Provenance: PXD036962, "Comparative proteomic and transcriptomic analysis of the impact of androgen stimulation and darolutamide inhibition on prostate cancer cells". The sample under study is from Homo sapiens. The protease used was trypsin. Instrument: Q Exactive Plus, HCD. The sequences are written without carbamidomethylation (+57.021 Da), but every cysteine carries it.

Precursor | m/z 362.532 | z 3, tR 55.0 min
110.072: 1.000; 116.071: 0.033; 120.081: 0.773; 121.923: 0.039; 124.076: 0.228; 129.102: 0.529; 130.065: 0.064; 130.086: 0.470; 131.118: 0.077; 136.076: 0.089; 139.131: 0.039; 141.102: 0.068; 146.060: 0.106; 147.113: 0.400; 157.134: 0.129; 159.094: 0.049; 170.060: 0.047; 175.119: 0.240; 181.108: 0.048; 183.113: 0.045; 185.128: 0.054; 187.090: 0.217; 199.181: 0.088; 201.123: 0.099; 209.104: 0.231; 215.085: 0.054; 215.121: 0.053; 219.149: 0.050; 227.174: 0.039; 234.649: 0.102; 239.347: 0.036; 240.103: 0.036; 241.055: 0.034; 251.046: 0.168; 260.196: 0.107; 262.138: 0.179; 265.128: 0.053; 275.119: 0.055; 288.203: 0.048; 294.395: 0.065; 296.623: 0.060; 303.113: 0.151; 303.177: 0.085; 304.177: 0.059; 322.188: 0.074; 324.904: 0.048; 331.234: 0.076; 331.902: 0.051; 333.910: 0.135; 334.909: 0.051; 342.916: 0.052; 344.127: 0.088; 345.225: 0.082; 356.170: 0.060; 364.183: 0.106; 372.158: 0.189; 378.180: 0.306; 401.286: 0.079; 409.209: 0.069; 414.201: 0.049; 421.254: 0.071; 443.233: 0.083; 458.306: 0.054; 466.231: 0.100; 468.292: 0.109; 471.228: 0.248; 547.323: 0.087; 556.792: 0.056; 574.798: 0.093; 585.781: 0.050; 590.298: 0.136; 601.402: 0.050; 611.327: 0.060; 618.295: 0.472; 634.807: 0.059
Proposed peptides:
#1 M[Oxidation]LE[Dehydrated]VFHAIK (confidence 0.85)
Molecular formula: C51H80N12O12S | Calculated mass: 1084.5739 Da | Intensity explained: 57% | Backbone bonds with an ion: 6 of 8 | Source protein: Coatomer subunit beta (COPB1, P53618) | Position in protein: 442-450 | Order not fixed by the main ion series: M1-E3
Peaks accounted for: y1 at 147.113, y2 at 260.196, y3 at 331.234, y4 at 468.292, y4^2 at 234.649, b3 at 372.158, b4 at 471.228, b5 at 618.295, b6^2 at 378.180, y1-18 at 129.102, y1-17 at 130.086, a4 at 443.233, a5 at 590.298, int(AI-28) at 157.134, int(HA-28) at 181.108, int(AI) at 185.128, int(HA) at 209.104, int(HAI) at 322.188, int(FHA) at 356.170, immonium H at 110.072, immonium F at 120.081